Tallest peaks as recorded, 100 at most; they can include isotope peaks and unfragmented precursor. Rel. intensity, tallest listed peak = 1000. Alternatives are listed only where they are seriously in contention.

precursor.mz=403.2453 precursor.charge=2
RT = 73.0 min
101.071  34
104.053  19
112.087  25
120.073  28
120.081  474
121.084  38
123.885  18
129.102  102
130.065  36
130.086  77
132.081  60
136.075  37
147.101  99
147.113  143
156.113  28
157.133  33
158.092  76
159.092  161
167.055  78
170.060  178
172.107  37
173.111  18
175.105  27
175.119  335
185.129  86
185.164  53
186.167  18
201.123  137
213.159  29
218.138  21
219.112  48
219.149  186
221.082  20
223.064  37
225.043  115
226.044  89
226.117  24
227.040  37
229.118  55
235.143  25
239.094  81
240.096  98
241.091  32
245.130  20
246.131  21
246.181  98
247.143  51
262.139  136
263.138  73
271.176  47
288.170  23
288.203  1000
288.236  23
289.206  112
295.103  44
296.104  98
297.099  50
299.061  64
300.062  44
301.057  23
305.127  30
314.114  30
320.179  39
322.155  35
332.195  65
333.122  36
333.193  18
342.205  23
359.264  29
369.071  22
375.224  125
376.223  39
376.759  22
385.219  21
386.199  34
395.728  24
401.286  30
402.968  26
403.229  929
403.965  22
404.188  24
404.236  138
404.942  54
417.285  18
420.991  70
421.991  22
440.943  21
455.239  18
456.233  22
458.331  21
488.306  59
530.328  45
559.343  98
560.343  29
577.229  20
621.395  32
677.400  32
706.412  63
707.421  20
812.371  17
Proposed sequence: VFALLDK - almost certain
PTMs: none | Molecular formula: C39H64N8O10 | Intensity explained: 22% | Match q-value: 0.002 | Measured neutral mass: 804.476 Da | Stretches of unproven order: none
What each peak is: {"147.113": "y1", "262.139": "y2", "375.224": "y3", "488.306": "y4", "559.343": "y5", "706.412": "y6", "247.143": "b2", "129.102": "y1-H2O", "130.086": "y1-NH3", "219.149": "a2", "332.195": "internal FAL", "120.081": "imm(F)", "121.084": "imm(F) 13C", "560.343": "y5 13C", "707.421": "y6 13C"}

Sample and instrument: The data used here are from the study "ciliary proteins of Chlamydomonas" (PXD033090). The sample analysed here came from Chlamydomonas reinhardtii. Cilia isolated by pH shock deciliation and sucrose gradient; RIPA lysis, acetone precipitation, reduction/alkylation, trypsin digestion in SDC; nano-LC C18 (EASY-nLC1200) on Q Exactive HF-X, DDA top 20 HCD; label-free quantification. Recorded for this sample: strain: 21gr (CC-1690, mt+); genotype: wild type; material: cilia. Enzyme: trypsin. The spectra were recorded with HCD fragmentation.